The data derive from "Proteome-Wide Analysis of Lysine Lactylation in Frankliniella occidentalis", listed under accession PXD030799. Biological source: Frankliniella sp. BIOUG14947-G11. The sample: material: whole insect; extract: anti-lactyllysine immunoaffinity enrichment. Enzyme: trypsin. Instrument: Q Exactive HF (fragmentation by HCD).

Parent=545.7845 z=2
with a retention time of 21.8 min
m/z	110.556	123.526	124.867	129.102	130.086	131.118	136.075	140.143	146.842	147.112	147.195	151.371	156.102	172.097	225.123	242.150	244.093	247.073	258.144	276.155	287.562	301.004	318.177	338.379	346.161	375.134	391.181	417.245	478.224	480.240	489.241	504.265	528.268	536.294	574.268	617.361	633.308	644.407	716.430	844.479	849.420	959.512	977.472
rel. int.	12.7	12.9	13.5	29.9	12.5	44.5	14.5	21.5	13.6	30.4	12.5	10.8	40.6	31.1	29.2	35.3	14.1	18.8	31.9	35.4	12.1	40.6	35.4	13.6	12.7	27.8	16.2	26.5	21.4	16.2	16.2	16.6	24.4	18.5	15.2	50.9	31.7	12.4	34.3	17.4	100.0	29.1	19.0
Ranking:
- MDQVK[+72.0211]VGGGK 0.90
PTMs: lactylation on K5; Formula: C45H79N13O16S; Calculated monoisotopic mass: 1089.5488 Da; Intensity explained: 29%; Protein match: Lysosomal aspartic protease (LOC113217620, A0A6J1TJA7); Location: 254-263; Observed mass: 1089.554 Da
Ion assignments: 129.102 = y1-H2O; 130.086 = y1-NH3; 147.112 = y1; 247.073 = b2; 318.177 = y4; 375.134 = b3; 417.245 = y5; 617.361 = y6; 716.430 = y7; 844.479 = y8; 959.512 = y9